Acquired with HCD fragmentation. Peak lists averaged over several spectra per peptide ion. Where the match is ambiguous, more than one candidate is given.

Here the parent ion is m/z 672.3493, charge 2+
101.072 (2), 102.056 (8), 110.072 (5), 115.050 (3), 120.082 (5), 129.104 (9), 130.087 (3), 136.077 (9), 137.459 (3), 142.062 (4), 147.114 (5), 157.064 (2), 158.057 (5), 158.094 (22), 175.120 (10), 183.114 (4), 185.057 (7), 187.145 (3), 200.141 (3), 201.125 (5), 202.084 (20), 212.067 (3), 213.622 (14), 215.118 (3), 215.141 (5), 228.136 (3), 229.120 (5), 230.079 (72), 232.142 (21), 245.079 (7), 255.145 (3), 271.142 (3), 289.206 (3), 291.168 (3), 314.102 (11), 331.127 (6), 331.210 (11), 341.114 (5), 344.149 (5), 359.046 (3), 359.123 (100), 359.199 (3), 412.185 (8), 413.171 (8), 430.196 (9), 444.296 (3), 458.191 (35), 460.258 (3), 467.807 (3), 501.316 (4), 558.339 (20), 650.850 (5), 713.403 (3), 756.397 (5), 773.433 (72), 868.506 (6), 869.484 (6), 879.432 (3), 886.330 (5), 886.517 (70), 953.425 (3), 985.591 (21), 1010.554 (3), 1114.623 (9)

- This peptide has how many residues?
  Number of residues: 13.

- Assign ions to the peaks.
  * 102.056 = imm. E
* 115.050 = b1
* 158.094 = y1-NH3
* 175.120 = y1
* 187.145 = int(LT-CO)
* 201.125 = int(EV-CO)
* 202.084 = a2
* 212.067 = b2-H2O
* 215.118 = y2-NH3
* 215.141 = int(LT)
* 228.136 = int(GGL)
* 229.120 = int(EV)
* 230.079 = b2
* 232.142 = y2
* 245.079 = int(DE)
* 331.127 = a3
* 331.210 = y3
* 341.114 = b3-H2O
* 344.149 = int(DEV)
* 359.123 = b3
* 430.196 = a4
* 444.296 = y4
* 458.191 = b4
* 501.316 = y5
* 558.339 = y6
* 756.397 = y8-NH3
* 773.433 = y8
* 868.506 = y9-H2O
* 869.484 = y9-NH3
* 886.517 = y9
* 985.591 = y10
* 1114.623 = y11

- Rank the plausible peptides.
    [Carbamidomethyl]-GDEVLTNGGLVGR, 95%

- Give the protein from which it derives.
  Sec translocon accessory complex subunit YajC (yajC, P0ADZ7), residues 59 to 71.

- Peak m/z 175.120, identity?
  The peak at m/z 175.120 is y1: the last residue (R), charge 1+.

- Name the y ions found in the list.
  y1, y2, y3, y4, y5, y6, y8, y9, y10 and y11.

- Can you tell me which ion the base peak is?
  m/z 359.123 is labelled b3, which refers to the first 3 residues (GDE), charge 1+.